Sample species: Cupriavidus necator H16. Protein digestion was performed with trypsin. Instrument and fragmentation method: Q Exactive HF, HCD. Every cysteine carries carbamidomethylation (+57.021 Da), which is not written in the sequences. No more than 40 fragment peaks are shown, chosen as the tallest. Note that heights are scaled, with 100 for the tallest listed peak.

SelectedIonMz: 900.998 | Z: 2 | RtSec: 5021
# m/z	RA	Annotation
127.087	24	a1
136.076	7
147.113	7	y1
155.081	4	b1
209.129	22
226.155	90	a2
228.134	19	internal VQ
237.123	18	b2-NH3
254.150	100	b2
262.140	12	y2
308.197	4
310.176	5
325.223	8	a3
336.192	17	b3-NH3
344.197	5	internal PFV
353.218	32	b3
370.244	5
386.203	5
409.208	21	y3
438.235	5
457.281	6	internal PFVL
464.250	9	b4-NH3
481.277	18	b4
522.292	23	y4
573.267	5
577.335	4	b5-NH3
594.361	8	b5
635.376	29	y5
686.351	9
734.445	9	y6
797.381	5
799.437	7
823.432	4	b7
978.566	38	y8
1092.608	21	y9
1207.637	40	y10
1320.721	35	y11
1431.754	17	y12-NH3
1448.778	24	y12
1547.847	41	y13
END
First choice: (+26)-QVVQLDNPFVLLFDK (prob. 55%)
Measured neutral mass: 1799.981 Da